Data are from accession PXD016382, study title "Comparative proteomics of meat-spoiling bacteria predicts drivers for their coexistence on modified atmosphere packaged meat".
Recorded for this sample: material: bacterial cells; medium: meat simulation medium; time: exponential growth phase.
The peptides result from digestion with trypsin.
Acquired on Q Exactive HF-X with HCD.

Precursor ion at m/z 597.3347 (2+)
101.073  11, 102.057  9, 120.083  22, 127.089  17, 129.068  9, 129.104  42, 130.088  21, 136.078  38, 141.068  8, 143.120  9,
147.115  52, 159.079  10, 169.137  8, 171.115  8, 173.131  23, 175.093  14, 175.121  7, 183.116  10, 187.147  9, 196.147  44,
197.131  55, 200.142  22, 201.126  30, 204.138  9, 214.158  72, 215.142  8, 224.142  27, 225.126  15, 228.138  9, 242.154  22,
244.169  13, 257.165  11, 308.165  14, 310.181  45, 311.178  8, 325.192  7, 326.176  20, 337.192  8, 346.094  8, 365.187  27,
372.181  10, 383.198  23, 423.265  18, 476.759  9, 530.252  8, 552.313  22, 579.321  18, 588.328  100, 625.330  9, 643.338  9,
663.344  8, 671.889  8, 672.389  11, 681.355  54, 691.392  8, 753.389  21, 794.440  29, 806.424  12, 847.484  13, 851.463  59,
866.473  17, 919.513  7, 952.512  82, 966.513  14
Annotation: parent-18^2+ (588.33) | y(8) (952.51) | a(2) (214.16) | y(7) (851.46) | internal LT-18 (197.13) | y(5) (681.36) | y(1) (147.12) | y(2) (310.18) | y(1)-18 (129.10) | imm. Y (136.08) | y(6) (794.44) | b(2)-18 (224.14) | b(4)-17 (383.20) | b(2) (242.15) | y(4) (552.31) | y(1)-17 (130.09) | b(7)-18 (753.39) | b(3)-17 (326.18) | y(3) (423.27) | b(8)-18 (866.47) | b(2)-17 (225.13) | a(1) (101.07) | internal TG (159.08) | internal LEE (372.18) | internal GL-28 (143.12) | internal LT-28 (187.15) | imm. E (102.06) | y(8)^2+ (476.76) | b(6)-17 (625.33) | internal LT (215.14) | internal TG-18 (141.07) | y(5)-18 (663.34) | internal GL (171.12) | b(3)-18 (325.19)
Plausible peptides:
1. QLTGLEELYK	0.99
PTMs: none
Monoisotopic mass: 1192.6340 Da
Matched intensity: 69%
Bonds covered: 8 of 9
Order taken from the database: Q1-L2